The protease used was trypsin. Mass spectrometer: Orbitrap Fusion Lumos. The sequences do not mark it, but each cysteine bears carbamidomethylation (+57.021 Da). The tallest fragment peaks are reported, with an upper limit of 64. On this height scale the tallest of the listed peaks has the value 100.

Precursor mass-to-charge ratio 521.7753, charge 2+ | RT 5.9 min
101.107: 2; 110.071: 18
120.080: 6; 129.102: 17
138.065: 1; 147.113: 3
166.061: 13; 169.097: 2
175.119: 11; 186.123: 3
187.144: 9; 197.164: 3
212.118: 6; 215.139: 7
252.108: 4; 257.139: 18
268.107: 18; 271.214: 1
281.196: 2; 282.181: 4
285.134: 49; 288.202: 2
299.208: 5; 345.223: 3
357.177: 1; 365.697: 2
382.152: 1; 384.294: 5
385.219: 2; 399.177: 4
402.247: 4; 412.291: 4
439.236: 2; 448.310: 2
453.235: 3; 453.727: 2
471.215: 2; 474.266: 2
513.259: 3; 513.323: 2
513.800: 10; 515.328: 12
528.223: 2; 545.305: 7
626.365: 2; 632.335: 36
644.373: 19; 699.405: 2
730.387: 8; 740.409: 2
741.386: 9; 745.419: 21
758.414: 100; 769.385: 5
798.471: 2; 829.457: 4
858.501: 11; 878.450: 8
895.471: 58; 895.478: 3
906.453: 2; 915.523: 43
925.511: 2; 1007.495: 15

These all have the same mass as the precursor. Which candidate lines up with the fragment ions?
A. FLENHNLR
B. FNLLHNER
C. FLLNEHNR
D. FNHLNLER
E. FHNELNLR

E; FHNELNLR. Matched b and y ions: 4 for A, 2 for B, 2 for C, 4 for D and 10 for E.

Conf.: 0.99
Assigned peaks: y6 758.414, y7 895.471, b2 285.134, y5 644.373, imm. H 110.071, a2 257.139, y4 515.328, y1 175.119, y6-NH3 741.386, y7-NH3 878.450, imm. F 120.080, y3 402.247, b3 399.177, internal HN 252.108, precursor-NH3^2 513.259, b4 528.223, y6-H2O 740.409, internal NELN 471.215, y7-H2O^2 439.236, y3-NH3 385.219, y2 288.202, y5-H2O 626.365, b3-NH3 382.152, internal NEL 357.177